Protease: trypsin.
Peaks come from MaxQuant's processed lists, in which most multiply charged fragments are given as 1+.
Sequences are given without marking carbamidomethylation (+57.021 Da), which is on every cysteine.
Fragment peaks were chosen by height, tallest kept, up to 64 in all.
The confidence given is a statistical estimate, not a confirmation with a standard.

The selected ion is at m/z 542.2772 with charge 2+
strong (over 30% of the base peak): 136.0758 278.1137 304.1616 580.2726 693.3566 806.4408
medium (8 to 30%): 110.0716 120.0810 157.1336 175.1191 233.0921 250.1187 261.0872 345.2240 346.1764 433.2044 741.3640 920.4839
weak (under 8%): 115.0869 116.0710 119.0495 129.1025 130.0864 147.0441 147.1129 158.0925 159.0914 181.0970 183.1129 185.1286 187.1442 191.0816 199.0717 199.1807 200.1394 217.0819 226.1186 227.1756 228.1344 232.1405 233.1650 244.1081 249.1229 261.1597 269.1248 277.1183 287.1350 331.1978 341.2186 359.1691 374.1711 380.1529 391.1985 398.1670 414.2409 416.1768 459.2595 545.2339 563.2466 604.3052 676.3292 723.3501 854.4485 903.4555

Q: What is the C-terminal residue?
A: Arginine, written R.

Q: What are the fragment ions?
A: 175.1191 [y1 +R]; 304.1616 [y2 +E]; 433.2044 [y3 +E]; 580.2726 [y4 +F]; 693.3566 [y5 +L]; 806.4408 [y6 +I]; 920.4839 [y7 +N]; 278.1137 [b2 +YN]; 391.1985 [b3 +I]; 158.0925 [y1-NH3]; 287.1350 [y2-NH3]; 416.1768 [y3-NH3]; 563.2466 [y4-NH3]; 676.3292 [y5-NH3]; 903.4555 [y7-NH3]; 261.0872 [b2-NH3]; 374.1711 [b3-NH3]; 250.1187 [a2]; 199.1807 [internal IL-CO]; 200.1394 [internal NI-CO]; 227.1756 [internal IL]; 228.1344 [internal NI]; 233.1650 [internal LF-CO]; 249.1229 [internal FE-CO]; 261.1597 [internal LF]; 277.1183 [internal FE]; 341.2186 [internal NIL]; 120.0810 [immonium F]; 136.0758 [immonium Y]

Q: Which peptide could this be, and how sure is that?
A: YNILFEER
Estimated probability: 99%
Could also be: none close

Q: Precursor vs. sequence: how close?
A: Against the calculated m/z of 542.2771, the error is +0.2 ppm.

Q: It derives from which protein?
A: SFRICE_018160 (SFRICE_018160, A0A2H1VR70, Spodoptera frugiperda), residues 104 to 111 (shared; other genes: 1).

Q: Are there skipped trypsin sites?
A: None were missed.